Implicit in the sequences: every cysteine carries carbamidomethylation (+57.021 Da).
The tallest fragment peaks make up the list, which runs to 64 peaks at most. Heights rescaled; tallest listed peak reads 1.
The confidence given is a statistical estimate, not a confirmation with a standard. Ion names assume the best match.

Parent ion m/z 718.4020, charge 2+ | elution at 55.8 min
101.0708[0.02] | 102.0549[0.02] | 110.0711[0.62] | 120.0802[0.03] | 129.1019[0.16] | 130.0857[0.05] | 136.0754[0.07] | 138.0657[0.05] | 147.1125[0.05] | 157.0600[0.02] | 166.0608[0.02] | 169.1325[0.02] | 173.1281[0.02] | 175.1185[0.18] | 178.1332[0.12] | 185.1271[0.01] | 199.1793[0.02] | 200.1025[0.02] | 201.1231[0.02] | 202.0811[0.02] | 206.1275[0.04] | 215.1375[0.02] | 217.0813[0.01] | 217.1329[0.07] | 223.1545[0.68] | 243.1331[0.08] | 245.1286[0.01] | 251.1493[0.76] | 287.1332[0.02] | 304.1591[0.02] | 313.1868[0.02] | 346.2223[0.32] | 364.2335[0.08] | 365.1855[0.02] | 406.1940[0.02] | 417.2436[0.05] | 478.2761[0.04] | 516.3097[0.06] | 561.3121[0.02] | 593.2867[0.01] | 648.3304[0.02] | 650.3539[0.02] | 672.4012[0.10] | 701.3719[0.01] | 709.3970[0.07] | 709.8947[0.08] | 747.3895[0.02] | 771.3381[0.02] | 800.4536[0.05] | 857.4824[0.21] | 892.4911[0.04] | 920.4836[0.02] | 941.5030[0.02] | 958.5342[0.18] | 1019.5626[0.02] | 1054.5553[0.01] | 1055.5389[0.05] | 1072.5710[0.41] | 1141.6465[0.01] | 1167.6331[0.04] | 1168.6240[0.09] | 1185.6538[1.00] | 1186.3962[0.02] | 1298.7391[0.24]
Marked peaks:
imm(Q)	101.0708
imm(E)	102.0549
imm(H)	110.0711
y1	175.1185
int IE-CO	215.1375
a2	223.1545
int IE	243.1331
b2	251.1493
y2-NH3	287.1332
y2	304.1591
b3-H2O	346.2223
b3	364.2335
y3	417.2436
b4	478.2761
y4	516.3097
b5-H2O	561.3121
y6	672.4012
prec-H2O++	709.3970
prec-NH3++	709.8947
y7	800.4536
y8	857.4824
a9	892.4911
b9	920.4836
y9-NH3	941.5030
y9	958.5342
b10	1019.5626
y10-H2O	1054.5553
y10-NH3	1055.5389
y10	1072.5710
y11-NH3	1168.6240
y11	1185.6538
y12	1298.7391
Putative peptide: HLLNTGQGVVIER (high)
PTMs: none | Theoretical neutral mass: 1434.7943 Da | Error: -3.4 ppm | Intensity explained: 84% | Bonds covered: 11 of 12 | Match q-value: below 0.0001 | Protein: NDUFA10 (MEDL_625, A0A8S3PP27) | Observed mass: 1434.789 Da | Stretches of unproven order: G8-V9

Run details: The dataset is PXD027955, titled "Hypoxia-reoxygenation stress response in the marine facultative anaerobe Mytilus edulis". The sample originates from Mytilus edulis. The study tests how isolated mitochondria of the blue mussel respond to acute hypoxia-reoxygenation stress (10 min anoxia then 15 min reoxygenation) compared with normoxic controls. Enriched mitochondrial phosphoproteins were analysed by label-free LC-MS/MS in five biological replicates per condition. Experimental condition: material: digestive gland mitochondria; extract: phosphoprotein enrichment; treatment: normoxic control. Enzyme: trypsin. MS instrument: Q Exactive.